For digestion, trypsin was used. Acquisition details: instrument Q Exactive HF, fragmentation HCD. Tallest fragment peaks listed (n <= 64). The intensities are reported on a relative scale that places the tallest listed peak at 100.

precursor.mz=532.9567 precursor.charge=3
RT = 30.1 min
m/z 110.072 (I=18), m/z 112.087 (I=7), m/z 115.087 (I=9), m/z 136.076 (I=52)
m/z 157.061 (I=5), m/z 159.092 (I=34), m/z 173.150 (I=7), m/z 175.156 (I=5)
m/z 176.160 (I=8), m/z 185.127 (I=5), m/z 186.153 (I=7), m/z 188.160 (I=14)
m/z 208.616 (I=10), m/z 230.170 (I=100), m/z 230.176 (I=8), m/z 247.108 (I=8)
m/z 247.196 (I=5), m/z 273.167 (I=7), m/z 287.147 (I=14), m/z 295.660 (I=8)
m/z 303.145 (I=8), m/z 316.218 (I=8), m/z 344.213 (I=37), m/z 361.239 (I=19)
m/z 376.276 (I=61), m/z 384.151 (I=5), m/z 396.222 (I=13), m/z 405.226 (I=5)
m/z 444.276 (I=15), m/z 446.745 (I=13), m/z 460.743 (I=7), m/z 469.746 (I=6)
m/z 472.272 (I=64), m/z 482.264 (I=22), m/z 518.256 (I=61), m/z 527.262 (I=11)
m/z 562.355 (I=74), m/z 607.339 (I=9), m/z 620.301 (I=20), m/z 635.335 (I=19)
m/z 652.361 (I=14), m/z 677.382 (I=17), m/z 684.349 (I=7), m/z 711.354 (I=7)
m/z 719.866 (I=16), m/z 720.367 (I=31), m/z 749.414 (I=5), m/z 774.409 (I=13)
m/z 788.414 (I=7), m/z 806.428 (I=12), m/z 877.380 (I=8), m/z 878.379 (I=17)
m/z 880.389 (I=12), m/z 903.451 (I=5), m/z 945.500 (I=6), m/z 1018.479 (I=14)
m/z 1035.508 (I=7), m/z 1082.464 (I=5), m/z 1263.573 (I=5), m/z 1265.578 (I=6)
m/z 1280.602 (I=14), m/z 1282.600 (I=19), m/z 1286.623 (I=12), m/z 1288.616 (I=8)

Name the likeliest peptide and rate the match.
(+229.16)-NQYREDWK(+229.16)
Conf.: 99%
Alternatives: n/a

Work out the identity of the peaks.
  112.087 Imm-R-NH3
  136.076 Imm-Y
  159.092 Imm-W
  230.170 cleaved tag
  273.167 y_2-NH3++
  316.218 a_1
  344.213 b_1
  376.276 y_1
  396.222 b_4++
  444.276 a_2
  460.743 b_5++
  472.272 b_2
  518.256 b_6++
  562.355 y_2
  607.339 a_3
  635.335 b_3
  677.382 y_3
  774.409 b_4-NH3
  788.414 y_4-H2O
  806.428 y_4
  903.451 b_5-NH3
  945.500 y_5-NH3
  1018.479 b_6-NH3
  1035.508 b_6

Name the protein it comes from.
DNA topoisomerase 1 (TOP1, P11387), residues 459 to 466.